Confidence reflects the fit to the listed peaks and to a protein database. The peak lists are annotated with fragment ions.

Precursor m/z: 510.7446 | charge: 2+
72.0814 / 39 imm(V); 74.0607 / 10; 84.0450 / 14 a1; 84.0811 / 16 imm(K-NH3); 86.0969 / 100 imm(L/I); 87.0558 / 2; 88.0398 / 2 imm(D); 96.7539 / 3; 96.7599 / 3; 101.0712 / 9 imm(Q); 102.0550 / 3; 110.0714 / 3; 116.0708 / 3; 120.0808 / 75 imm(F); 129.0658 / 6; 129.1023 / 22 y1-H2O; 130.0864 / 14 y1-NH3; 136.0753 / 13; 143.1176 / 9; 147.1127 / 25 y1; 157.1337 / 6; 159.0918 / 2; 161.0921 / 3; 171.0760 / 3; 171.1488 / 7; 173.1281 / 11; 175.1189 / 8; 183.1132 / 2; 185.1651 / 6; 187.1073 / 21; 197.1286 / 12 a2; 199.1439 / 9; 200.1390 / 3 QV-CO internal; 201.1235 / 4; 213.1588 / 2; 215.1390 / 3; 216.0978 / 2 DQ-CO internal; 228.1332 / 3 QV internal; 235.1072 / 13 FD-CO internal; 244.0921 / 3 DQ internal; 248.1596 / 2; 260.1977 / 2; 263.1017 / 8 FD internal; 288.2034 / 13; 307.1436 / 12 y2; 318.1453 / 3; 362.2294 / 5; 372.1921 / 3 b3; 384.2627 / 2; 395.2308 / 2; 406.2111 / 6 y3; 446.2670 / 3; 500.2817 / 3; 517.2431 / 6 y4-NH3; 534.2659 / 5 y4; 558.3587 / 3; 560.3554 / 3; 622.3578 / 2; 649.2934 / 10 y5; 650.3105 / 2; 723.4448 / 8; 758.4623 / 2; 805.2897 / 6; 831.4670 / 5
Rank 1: (-17.03)-QLFDQVC(+57.02)K
Assignment confidence: almost certain, 99%
Chemical formula: C45H69N11O14S; Theoretical neutral mass: 1019.4746 Da; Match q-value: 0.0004; Neutral mass: 1019.475 Da

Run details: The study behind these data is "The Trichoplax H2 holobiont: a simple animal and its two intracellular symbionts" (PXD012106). Material from Trichoplax sp. H2 was analysed. Conditions of this sample: material: whole animals. Proteins were subjected to digestion with trypsin. Acquisition: HCD on Q Exactive.